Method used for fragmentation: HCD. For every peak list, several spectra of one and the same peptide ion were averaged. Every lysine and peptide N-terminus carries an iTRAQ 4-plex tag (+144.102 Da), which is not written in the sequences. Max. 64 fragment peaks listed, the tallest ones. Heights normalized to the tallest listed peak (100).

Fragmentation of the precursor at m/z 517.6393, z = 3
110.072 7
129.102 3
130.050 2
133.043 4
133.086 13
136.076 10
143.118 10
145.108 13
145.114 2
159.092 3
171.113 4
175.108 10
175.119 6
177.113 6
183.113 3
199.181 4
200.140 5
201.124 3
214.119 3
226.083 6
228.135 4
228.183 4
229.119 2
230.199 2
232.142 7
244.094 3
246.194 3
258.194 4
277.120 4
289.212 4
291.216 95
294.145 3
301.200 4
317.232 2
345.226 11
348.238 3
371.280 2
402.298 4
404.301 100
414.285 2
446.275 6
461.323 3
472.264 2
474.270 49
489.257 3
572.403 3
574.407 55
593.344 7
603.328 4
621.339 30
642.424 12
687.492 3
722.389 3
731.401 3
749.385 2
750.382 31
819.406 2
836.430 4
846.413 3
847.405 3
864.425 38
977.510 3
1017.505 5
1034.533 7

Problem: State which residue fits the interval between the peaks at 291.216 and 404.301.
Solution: The two peaks differ by 113.085; this matches leucine or isoleucine (L/I), residue mass 113.084.

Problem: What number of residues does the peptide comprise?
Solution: Residues: 11.

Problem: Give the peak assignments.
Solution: 291.216: y_1; 404.301: y_2; 574.407: y_4; 687.492: y_5; 232.142: b_1; 345.226: b_2; 474.270: b_3; 621.339: b_4; 750.382: b_5; 864.425: b_6; 977.510: b_7; 1034.533: b_8; 603.328: b_4-H2O; 846.413: b_6-H2O; 847.405: b_6-NH3; 1017.505: b_8-NH3; 317.232: a_2; 446.275: a_3; 593.344: a_4; 722.389: a_5; 836.430: a_6; 143.118: internal LG-CO; 171.113: internal LG; 200.140: internal NL-CO; 226.083: internal EN-H2O; 228.135: internal NL; 244.094: internal EN; 277.120: internal EF; 145.108: intact tag

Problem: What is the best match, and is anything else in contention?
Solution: SLEFENLGILK (confident, 99%)